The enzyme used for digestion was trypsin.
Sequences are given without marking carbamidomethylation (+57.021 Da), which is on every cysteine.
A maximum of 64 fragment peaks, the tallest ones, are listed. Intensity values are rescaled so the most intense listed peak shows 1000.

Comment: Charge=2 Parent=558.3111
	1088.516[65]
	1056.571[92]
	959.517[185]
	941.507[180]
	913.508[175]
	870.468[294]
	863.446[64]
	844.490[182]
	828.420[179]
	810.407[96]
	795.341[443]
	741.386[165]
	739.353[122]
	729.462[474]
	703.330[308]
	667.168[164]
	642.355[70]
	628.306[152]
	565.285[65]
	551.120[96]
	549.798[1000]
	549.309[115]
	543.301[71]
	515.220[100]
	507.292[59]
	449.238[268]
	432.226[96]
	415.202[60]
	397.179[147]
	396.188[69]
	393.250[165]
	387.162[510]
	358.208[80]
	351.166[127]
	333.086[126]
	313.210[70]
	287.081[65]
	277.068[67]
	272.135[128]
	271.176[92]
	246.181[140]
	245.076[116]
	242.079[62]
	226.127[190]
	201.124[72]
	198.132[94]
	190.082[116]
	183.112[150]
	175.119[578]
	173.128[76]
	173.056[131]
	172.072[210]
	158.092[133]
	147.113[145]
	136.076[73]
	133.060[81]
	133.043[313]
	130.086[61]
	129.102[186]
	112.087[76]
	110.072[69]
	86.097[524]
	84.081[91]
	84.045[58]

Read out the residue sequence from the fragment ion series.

The precursor appears at m/z 558.3111 with charge 2+; its neutral mass is 1114.608 Da.

y ions in order from the C-terminus, measured from water plus a proton (19.018):
y1 175.119: +156.101 = R
y(n) 729.462: +554.343 = a gap (residues unknown)
y(n) 844.490: +115.028 = D
y(n) 959.517: +115.027 = D
Gap from the last y ion to MH+: 156.10 = R

b ions in order from the N-terminus, measured from a proton (1.007):
b2 272.135: +271.128 = perhaps D + R (order unknown)
b3 387.162: +115.027 = D
b4 515.220: +128.058 = Q
b5 628.306: +113.086 = L/I
b6 741.386: +113.080 = L/I
b7 828.420: +87.034 = S
b8 941.507: +113.087 = L/I
From the last b ion to the whole peptide (MH+, less water): 156.10 = R

This spectrum was matched to RDDQILSLR, which has a computed mass of 1114.609 Da. Caveat: nothing in these steps tells L from I.

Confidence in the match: 0.99
Peak identities: 175.119 [y1 +R] | 729.462 [y6] | 844.490 [y7 +D] | 959.517 [y8 +D] | 272.135 [b2 +RD] | 387.162 [b3 +D] | 515.220 [b4 +Q] | 628.306 [b5 +I] | 741.386 [b6 +L] | 828.420 [b7 +S] | 941.507 [b8 +L] | 158.092 [y1-NH3] | 271.176 [y2-NH3] | 358.208 [y3-NH3] | 810.407 [b7-H2O] | 913.508 [a8] | 549.309 [prec-H2O++] | 549.798 [prec-NH3++] | 173.128 [internal LS-CO] | 183.112 [internal LS-H2O] | 201.124 [internal LS] | 84.045 [Q-NH3 immonium] | 86.097 [L/I immonium] | 112.087 [R-NH3 immonium]